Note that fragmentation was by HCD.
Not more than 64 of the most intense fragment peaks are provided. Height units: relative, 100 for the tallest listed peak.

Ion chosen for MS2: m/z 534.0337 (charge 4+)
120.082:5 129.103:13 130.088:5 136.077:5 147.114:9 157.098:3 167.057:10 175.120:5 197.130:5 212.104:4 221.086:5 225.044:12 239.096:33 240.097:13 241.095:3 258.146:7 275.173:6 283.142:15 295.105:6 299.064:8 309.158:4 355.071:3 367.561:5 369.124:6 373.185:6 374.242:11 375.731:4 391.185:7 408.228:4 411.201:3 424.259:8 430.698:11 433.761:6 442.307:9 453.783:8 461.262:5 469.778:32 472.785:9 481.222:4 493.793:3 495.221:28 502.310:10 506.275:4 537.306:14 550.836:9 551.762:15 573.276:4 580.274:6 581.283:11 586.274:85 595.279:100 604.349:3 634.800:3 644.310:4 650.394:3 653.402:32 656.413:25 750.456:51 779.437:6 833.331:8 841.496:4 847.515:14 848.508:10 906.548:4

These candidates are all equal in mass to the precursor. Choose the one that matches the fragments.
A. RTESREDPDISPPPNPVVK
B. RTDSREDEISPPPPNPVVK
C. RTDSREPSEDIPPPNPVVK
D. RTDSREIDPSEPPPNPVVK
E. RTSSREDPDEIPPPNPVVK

B: RTDSREDEISPPPPNPVVK. b and y ion matches: 7 for A, 13 for B, 8 for C, 8 for D and 7 for E.

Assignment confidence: near certain
Peak labels:
147.11: y1
442.31: y4
653.40: y6
750.46: y7
375.73: y7^2+
847.52: y8
424.26: y8^2+
472.79: y9^2+
373.19: b3
430.70: b7^2+
495.22: b8^2+
551.76: b9^2+
595.28: b10^2+
129.10: y1-18
130.09: y1-17
586.27: b10-18^2+
634.80: b11-18^2+
197.13: int. PV
212.10: int. PN
309.16: int. PPN
408.23: int. PNPV
604.35: int. PPNPVV